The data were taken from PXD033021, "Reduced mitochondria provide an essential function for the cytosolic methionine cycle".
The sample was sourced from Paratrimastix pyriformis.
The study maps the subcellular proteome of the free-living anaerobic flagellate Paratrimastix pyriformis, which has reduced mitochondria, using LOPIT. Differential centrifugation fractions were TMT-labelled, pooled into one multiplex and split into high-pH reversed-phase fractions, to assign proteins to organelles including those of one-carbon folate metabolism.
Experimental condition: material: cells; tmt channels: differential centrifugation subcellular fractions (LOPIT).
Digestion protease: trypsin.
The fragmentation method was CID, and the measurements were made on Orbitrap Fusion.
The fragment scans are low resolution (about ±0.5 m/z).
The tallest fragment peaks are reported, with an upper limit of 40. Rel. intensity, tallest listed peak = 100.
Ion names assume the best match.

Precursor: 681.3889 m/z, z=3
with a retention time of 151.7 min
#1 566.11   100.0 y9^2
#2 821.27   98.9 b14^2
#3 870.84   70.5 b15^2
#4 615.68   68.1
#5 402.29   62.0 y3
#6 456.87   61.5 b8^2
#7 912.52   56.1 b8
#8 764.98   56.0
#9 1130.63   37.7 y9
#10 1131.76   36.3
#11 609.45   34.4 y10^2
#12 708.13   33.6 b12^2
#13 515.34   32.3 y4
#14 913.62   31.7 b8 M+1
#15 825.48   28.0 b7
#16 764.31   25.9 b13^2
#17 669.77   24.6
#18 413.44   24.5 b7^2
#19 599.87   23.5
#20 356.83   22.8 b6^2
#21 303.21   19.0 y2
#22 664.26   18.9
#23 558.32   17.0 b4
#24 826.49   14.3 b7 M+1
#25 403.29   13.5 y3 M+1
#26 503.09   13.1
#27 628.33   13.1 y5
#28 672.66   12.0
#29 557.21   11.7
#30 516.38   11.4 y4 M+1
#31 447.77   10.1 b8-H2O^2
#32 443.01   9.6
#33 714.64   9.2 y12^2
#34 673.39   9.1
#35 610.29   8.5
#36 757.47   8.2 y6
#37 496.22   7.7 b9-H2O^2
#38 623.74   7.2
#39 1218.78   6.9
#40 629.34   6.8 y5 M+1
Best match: [TMT6plex]-SVAAGPLSPFEELLVQR
How sure: near certain
Modifications: a TMT 6/10/11-plex tag on the N-terminus
Chemical formula: C90[13C]4H153N22[15N]O27
Calculated mass: 2041.1411 Da
Precursor mass error: +1.9 ppm
Intensity explained: 74%
Bonds covered: 10 of 16
Taxon: Paratrimastix pyriformis
Precursor neutral mass: 2041.145 Da
Order not fixed by the main ion series: S1-A4, P9-E11, Q16-R17